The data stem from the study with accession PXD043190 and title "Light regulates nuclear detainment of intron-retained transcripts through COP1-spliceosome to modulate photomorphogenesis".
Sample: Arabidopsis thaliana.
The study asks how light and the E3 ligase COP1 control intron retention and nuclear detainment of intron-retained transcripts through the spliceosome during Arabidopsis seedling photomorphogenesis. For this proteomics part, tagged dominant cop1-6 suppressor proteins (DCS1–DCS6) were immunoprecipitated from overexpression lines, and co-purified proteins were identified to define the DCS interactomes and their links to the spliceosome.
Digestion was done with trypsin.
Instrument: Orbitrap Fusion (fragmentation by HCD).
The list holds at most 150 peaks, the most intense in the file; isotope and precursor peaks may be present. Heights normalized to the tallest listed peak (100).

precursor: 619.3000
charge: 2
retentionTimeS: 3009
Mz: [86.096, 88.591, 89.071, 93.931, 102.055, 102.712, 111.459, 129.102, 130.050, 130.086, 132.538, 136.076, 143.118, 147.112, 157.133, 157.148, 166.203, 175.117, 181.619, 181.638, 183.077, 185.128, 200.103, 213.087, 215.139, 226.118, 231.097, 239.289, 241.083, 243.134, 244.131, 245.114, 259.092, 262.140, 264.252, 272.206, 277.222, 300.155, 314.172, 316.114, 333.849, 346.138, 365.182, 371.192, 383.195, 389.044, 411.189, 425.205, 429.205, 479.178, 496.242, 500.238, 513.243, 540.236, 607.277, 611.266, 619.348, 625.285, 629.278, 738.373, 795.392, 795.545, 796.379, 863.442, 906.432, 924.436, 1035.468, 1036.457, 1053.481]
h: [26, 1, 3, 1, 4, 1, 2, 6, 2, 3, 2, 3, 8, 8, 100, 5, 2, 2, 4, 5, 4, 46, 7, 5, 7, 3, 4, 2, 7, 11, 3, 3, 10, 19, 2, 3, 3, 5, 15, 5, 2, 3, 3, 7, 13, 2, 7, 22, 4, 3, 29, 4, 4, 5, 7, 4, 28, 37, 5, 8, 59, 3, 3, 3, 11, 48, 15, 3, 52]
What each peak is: a(2) = 157.133 | y(7) = 795.392 | y(9) = 1053.481 | y(8) = 924.436 | b(2) = 185.128 | y(5) = 625.285 | y(4) = 496.242 | L/I immonium = 86.096 | y(3) = 425.205 | y(2) = 262.140 | b(3) = 314.172 | y(9)-H2O = 1035.468 | y(8)-H2O = 906.432 | int. LE = 243.134 | int. EE = 259.092 | y(6) = 738.373 | y(1) = 147.112 | int. EE-H2O = 241.083 | y(5)-H2O = 607.277 | int. GIEA = 371.192 | int. LE-CO = 215.139 | y(1)-H2O = 129.102 | int. EGI = 300.155 | int. EEG = 316.114 | int. EE-CO = 231.097 | E immonium = 102.055 | b(5) = 500.238 | Y immonium = 136.076 | y(2)-H2O = 244.131 | int. EAYD = 479.178 | y(9)-NH3 = 1036.457 | y(2)-NH3 = 245.114 | y(1)-NH3 = 130.086
Peptide call: ALEEGIEAYDK, 99%
Elemental formula: C54H84N12O21 | Precursor mass error: -1.6 ppm | Explained intensity: 79% | Backbone bonds with an ion: 9 of 10 | Observed mass: 1236.585 Da | Order not fixed by the main ion series: A1-L2